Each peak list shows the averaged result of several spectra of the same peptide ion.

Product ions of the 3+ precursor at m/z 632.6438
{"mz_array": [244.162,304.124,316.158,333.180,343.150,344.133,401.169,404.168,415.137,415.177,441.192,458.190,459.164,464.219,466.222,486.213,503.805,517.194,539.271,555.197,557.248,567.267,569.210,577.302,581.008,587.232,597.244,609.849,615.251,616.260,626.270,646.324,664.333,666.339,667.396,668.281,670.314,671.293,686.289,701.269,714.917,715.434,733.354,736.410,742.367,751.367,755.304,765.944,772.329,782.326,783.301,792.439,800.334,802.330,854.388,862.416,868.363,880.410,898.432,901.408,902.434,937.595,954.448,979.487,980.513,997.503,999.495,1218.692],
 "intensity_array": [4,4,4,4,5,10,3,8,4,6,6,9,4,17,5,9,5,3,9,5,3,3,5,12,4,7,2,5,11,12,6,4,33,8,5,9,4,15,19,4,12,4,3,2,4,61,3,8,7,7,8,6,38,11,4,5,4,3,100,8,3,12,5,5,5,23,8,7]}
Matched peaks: {"316.158": "y3-NH3", "333.180": "y3", "343.150": "internal AAEA", "415.177": "b4", "464.219": "y4", "486.213": "b5", "577.302": "y5", "597.244": "b6-H2O", "615.251": "b6", "646.324": "y6-H2O", "664.333": "y6", "668.281": "b7-H2O", "686.289": "b7", "733.354": "y7-H2O", "751.367": "y7", "772.329": "a8", "782.326": "b8-H2O", "783.301": "b8-NH3", "800.334": "b8", "880.410": "y8-H2O", "898.432": "y8", "979.487": "y9-H2O", "997.503": "y9"}
Likeliest peptide: VEDAAEANVVFSSLMGTR
Est. probability: 0.99
Modifications: none
Molecular formula: C80H130N22O29S
Bonds covered: 12 of 17

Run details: Organism(s): Zea mays. Fragmentation was carried out by CID.